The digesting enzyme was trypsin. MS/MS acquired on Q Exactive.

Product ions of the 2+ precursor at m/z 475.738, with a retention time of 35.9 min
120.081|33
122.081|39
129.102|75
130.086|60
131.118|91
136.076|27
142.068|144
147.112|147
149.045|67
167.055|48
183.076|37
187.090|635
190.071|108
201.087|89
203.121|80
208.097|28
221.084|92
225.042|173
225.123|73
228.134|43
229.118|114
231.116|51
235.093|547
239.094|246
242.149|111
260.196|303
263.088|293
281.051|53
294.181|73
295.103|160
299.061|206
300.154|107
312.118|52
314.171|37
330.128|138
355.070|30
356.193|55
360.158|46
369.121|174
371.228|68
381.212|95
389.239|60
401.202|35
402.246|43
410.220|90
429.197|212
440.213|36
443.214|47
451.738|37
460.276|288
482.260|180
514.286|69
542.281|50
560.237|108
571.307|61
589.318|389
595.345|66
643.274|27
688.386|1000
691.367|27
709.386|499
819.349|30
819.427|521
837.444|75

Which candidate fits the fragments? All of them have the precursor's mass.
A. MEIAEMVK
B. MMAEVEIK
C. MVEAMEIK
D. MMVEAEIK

Option D. Matched ions (b and y): 3 for A, 7 for B, 7 for C and 9 for D.

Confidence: 99%
Ions assigned:
- y1 +K, 147.112
- y2 +I, 260.196
- y3 +E, 389.239
- y4 +A, 460.276
- y5 +E, 589.318
- y6 +V, 688.386
- y7 +M, 819.427
- y7++, 410.220
- b2 +MM, 263.088
- y1-H2O, 129.102
- y1-NH3, 130.086
- y3-H2O, 371.228
- y5-H2O, 571.307
- a2, 235.093
- internal EA-H2O, 183.076
- internal EA, 201.087
- internal MV-CO, 203.121
- internal VE, 229.118
- internal MV, 231.116
- internal VEA, 300.154
- internal EAE-H2O, 312.118
- internal AEI, 314.171
- internal EAE, 330.128
- internal MVE, 360.158
- internal VEAE, 429.197
- internal EAEI, 443.214